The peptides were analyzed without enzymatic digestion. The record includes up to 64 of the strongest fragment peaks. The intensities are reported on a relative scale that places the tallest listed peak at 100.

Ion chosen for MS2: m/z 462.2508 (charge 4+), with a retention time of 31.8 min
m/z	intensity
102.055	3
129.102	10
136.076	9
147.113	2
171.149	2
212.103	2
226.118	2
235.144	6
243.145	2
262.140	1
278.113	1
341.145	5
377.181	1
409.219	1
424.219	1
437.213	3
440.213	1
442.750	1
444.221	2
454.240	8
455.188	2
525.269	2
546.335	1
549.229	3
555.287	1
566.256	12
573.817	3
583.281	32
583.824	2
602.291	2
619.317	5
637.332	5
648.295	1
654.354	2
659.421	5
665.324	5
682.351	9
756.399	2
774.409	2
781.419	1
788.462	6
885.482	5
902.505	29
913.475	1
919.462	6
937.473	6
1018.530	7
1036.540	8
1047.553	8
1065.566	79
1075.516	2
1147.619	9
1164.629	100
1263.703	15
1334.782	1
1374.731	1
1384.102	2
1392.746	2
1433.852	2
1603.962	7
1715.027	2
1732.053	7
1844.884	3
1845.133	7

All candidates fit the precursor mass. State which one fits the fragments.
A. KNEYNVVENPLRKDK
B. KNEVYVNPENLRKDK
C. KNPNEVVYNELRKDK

Option C. Per candidate, the matched b and y ions number 6 for A, 7 for B and 15 for C.

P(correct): 99%
Labelled peaks:
| m/z | ion |
|---|---|
| 1164.629 | y9 |
| 1065.566 | y8 |
| 583.281 | b5 |
| 902.505 | y7 |
| 1263.703 | y10 |
| 566.256 | b5-17 |
| 129.102 | y1-18 |
| 682.351 | b6 |
| 136.076 | imm. Y |
| 454.240 | b4 |
| 1047.553 | y8-18 |
| 788.462 | y6 |
| 885.482 | y7-17 |
| 665.324 | b6-17 |
| 341.145 | internal-PNE |
| 659.421 | y5 |
| 573.817 | y9-18^2 |
| 437.213 | b4-17 |
| 102.055 | imm. E |
| 147.113 | y1 |
| 243.145 | b2 |
| 455.188 | internal-NPNE |
| 654.354 | a6 |
| 212.103 | internal-NP |
| 1392.746 | y11 |
| 226.118 | b2-17 |
| 278.113 | internal-YN |
| 440.213 | internal-PNEV |
| 546.335 | y4 |
| 262.140 | y2 |
| 555.287 | a5 |
| 442.750 | y7-18^2 |
| 781.419 | b7 |
| 377.181 | internal-VYN |
| 1374.731 | y11-18 |